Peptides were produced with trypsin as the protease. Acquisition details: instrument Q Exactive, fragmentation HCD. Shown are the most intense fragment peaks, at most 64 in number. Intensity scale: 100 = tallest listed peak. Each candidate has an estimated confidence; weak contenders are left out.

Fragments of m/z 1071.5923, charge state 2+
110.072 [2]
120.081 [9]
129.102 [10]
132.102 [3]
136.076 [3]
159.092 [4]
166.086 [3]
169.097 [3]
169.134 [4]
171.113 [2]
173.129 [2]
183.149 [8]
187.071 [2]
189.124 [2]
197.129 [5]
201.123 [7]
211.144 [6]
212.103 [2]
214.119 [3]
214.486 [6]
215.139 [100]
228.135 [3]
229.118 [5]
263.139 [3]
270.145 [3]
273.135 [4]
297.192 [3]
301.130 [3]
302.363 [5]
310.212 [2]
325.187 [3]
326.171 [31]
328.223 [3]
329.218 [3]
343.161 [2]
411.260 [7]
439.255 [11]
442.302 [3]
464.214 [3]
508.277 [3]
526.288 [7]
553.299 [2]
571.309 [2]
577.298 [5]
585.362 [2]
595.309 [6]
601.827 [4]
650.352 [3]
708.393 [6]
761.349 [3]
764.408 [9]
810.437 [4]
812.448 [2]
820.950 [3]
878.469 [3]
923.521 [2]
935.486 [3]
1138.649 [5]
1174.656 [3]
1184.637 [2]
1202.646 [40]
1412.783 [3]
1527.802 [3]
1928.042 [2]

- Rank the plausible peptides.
  KISLSTTM[+15.9949]GPGLPIDISSIPV [0.99]

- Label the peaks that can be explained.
  171.113 [GL internal], 173.129 [IS-CO internal], 183.149 [LP-CO internal], 197.129 [y2-H2O], 201.123 [IS internal], 211.144 [LP internal], 212.103 [GPG internal], 215.139 [y2], 229.118 [ID internal], 310.212 [y3-H2O], 325.187 [GPGL internal], 326.171 [PID internal], 328.223 [y3], 329.218 [b3], 439.255 [LPID internal], 442.302 [b4], 526.288 [PIDIS internal], 601.827 [b12 2+], 650.352 [b13 2+], 764.408 [b15 2+], 820.950 [b16 2+], 878.469 [b8], 935.486 [b9], 1138.649 [b12-CH4SO], 1174.656 [a12], 1184.637 [b12-H2O], 1202.646 [b12], 1412.783 [b14], 1527.802 [b15], 1928.042 [b19]